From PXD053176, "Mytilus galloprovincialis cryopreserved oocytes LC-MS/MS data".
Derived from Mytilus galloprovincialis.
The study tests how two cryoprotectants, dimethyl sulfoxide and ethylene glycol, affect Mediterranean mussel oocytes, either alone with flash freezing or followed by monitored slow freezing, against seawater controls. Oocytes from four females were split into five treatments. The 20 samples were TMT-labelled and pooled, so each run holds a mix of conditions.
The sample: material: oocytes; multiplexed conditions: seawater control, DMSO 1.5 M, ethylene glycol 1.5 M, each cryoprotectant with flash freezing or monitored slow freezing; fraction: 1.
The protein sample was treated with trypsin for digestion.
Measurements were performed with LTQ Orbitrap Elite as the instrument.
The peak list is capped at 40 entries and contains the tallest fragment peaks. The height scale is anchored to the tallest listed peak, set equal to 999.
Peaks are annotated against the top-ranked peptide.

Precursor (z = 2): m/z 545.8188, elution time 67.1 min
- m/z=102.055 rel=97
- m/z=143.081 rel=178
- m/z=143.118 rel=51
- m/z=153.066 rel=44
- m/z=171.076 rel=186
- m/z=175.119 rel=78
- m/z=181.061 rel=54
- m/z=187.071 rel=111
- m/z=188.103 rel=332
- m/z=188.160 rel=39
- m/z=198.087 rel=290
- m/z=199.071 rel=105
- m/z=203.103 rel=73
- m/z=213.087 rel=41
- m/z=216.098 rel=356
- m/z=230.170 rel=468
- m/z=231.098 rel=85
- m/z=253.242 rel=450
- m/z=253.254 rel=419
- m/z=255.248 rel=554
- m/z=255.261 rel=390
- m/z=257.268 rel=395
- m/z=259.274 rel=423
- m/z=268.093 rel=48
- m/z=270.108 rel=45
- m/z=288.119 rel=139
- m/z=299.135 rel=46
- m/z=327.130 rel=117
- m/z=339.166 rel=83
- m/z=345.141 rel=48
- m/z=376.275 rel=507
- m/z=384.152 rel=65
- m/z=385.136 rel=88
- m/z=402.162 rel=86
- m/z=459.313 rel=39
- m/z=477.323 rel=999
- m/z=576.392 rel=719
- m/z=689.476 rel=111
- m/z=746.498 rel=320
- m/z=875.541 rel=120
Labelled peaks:
y1	376.275
y2	477.323
y3	576.392
y4	689.476
y5	746.498
y6	875.541
b2	216.098
b3	345.141
b4	402.162
y2-H2O	459.313
b2-H2O	198.087
b2-NH3	199.071
b3-H2O	327.130
b4-H2O	384.152
b4-NH3	385.136
a2	188.103
internal EG	187.071
internal TE-CO	203.103
internal TE-H2O	213.087
internal TE	231.098
internal TEG-H2O	270.108
internal TEG	288.119
immonium E	102.055
tag ion	230.170
Candidate peptides:
#1 NTEGLVTK(+229.16) (99%)
PTMs: a TMT 6/10/11-plex tag on K8
Molecular formula: C44[13C]4H84N11[15N]O16
Theoretical neutral mass: 1089.6233 Da
Backbone bonds with an ion: 6 of 7
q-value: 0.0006
Protein: Leucine-rich PPR motif-containing protein, mitochondrial (MGAL_10B060224, A0A8B6CJW3)
Position in protein: 747-754
Species: Mytilus galloprovincialis
Observed mass: 1089.623 Da